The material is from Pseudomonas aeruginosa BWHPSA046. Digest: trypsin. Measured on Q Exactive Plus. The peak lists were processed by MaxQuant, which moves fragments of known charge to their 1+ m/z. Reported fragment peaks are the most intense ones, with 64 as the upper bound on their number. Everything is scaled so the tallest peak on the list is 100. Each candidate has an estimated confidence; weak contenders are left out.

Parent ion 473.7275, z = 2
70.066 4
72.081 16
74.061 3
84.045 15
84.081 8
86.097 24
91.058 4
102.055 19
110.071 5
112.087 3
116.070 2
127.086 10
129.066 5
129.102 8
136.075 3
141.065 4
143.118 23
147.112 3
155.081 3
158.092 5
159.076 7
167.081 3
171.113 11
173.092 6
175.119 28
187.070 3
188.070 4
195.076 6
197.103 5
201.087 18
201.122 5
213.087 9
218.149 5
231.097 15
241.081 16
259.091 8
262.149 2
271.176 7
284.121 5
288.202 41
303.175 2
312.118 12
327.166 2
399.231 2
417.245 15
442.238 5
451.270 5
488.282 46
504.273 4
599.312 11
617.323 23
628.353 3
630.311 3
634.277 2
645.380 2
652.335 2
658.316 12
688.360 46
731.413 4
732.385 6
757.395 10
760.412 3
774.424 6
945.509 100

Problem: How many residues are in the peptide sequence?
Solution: It contains 8 residues.

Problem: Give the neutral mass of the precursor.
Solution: The calculation (m/z − 1.00728) × 2 returns 945.440 Da.

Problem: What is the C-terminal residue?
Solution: R, arginine.

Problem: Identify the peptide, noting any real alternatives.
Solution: EEAEAELR, 0.99

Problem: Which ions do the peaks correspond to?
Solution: 488.282 -> y4, 688.360 -> y6, 288.202 -> y2, 175.119 -> y1, 86.097 -> immonium L/I, 617.323 -> y5, 102.055 -> a1, 201.087 -> EA internal, 241.081 -> b2-H2O, 417.245 -> y3, 231.097 -> a2, 84.045 -> immonium E-H2O, 312.118 -> b3-H2O, 599.312 -> y5-H2O, 259.091 -> b2, 271.176 -> y2-NH3, 173.092 -> EA-CO internal, 158.092 -> y1-NH3, 112.087 -> immonium R-NH3, 399.231 -> y3-H2O